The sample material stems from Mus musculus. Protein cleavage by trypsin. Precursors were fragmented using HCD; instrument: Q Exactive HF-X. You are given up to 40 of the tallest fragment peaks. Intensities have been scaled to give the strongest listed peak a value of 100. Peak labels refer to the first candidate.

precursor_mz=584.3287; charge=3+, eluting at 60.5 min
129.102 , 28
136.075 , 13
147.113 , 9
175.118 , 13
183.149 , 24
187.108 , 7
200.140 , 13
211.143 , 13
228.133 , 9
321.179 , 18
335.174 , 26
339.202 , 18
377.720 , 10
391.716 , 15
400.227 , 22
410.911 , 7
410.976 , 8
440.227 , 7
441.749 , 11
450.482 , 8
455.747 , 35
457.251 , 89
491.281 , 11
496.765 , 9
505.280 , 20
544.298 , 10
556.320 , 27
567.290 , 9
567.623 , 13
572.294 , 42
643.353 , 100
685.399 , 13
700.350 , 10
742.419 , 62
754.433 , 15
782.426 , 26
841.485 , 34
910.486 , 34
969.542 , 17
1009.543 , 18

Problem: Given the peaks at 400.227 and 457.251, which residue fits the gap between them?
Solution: The match is glycine (G): gap 57.024, residue mass 57.021.

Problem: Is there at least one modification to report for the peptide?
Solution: No modifications to list.

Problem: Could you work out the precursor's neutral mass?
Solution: 1749.964 Da. Working: subtract the proton mass 1.00728 from the m/z, then multiply by 3.

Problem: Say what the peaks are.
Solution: 175.118 -> y1 | 183.149 -> PL-CO internal | 187.108 -> VS internal | 200.140 -> QV-CO internal | 211.143 -> PL internal | 228.133 -> QV internal | 335.174 -> b7^2 | 339.202 -> PLQ internal | 391.716 -> b8^2 | 400.227 -> y4 | 440.227 -> y5-NH3 | 455.747 -> b9^2 | 457.251 -> y5 | 496.765 -> b10-NH3^2 | 505.280 -> b10^2 | 544.298 -> a6 | 556.320 -> y6 | 572.294 -> b6 | 643.353 -> y7 | 742.419 -> y8 | 754.433 -> a8 | 782.426 -> b8 | 841.485 -> y9 | 910.486 -> b9 | 969.542 -> y10 | 1009.543 -> b10

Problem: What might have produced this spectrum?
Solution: GGRGPFPLQVVSVGGPAR (confidence 0.99)

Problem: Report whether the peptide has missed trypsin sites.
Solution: Number missed: 1, directly after R3.